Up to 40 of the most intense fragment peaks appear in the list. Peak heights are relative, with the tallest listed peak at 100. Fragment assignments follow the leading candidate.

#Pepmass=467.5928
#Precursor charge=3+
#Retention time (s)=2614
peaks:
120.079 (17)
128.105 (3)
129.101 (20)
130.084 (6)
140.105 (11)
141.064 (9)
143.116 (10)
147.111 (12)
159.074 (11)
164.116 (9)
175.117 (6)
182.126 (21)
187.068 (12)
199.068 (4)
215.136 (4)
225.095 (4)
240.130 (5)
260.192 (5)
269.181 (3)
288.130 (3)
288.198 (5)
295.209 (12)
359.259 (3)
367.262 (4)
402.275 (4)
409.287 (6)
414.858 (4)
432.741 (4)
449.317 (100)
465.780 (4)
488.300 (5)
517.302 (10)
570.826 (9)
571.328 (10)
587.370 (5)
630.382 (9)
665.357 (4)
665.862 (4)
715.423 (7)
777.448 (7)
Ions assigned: 129.101 [y1-H2O]; 130.084 [y1-NH3]; 147.111 [y1]; 159.074 [a2]; 187.068 [b2]; 260.192 [y2]; 359.259 [y3]; 488.300 [y4]; 587.370 [y5]; 665.357 [y11²⁺]; 665.862 [y11²⁺+i]; 715.423 [y6]
Best hit: ADELEKQVEVLK
How sure: almost certain, 99%
Modified residues: none
Theoretical neutral mass: 1399.7559 Da
Matched intensity: 24%
Bonds covered: 8 of 11
Observed mass: 1399.757 Da
Order not shown by the fragments: E3-K6

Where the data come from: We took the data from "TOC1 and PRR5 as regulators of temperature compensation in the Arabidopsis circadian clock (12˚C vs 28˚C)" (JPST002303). The specimen is from Arabidopsis thaliana. Protein cleavage by trypsin. Fragmentation by HCD; spectra measured on Orbitrap Exploris 480.